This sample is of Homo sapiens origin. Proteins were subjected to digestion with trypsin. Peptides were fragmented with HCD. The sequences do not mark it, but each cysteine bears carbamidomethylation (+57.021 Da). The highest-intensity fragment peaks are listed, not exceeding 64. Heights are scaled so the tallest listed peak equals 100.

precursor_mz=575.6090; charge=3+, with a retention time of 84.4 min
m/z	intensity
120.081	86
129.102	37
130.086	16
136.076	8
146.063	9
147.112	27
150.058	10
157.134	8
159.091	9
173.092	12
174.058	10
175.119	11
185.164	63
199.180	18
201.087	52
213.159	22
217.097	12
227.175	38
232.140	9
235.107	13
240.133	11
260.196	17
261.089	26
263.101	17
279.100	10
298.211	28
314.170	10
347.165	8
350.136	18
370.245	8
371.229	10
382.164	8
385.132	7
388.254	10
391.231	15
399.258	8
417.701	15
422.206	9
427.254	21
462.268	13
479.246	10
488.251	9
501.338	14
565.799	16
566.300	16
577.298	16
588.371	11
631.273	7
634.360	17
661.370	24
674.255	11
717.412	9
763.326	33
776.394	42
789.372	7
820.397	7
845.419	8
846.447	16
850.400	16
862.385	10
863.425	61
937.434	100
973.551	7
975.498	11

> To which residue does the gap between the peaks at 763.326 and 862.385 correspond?
The gap comes to 99.059. The residue that fits is valine (V), residue mass 99.068.

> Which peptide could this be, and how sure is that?
FDEKENVSN[+0.9840]CIQLK (99%)

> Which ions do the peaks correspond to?
120.081 [F immonium] | 863.425 [y7+] | 776.394 [y6+] | 129.102 [y1-H2O+] | 763.326 [b6+] | 147.112 [y1+] | 661.370 [y5+] | 263.101 [b2+] | 260.196 [y2+] | 130.086 [y1-NH3+] | 501.338 [y4+] | 235.107 [a2+] | 388.254 [y3+] | 371.229 [y3-NH3+] | 862.385 [b7+] | 370.245 [y3-H2O+] | 845.419 [y7-H2O+] | 382.164 [b6++] | 789.372 [y13++] | 631.273 [b5-H2O+]